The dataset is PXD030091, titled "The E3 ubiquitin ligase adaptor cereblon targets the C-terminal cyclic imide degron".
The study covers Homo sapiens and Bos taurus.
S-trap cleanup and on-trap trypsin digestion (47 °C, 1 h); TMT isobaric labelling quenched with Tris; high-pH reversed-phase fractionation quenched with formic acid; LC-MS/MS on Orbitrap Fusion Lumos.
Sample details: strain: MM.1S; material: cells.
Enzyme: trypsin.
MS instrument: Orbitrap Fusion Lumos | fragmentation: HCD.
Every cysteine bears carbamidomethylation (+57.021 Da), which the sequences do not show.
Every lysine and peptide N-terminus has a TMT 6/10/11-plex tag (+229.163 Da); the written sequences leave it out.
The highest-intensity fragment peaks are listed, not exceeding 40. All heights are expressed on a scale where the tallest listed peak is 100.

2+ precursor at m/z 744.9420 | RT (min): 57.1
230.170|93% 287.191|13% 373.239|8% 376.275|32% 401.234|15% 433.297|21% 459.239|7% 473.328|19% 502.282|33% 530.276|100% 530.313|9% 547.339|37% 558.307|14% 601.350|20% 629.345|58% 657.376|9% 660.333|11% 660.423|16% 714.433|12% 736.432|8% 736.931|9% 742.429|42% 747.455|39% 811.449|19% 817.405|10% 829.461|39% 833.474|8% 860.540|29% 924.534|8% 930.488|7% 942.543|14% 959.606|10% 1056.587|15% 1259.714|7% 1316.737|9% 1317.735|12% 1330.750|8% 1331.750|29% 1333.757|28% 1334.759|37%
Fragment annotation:
- 376.275: y1 +K
- 433.297: y2 +G
- 547.339: y3 +N
- 660.423: y4 +I
- 747.455: y5 +S
- 860.540: y6 +L
- 959.606: y7 +V
- 287.191: b1 +G
- 401.234: b2 +N
- 530.276: b3 +E
- 629.345: b4 +V
- 742.429: b5 +L
- 829.461: b6 +S
- 942.543: b7 +I
- 1056.587: b8 +N
- 530.313: y3-NH3
- 811.449: b6-H2O
- 924.534: b7-H2O
- 373.239: a2
- 502.282: a3
- 601.350: a4
- 714.433: a5
- 736.432: p-NH3++
- 230.170: tag ion
- 736.931: p-NH3++ isotope
Peptide call: GNEVLSINGK (prob. 0.99)
Mods: only the fixed ones | Calculated mass: 1487.8713 Da | Precursor mass error: -1.3 ppm | Order not fixed by the main ion series: none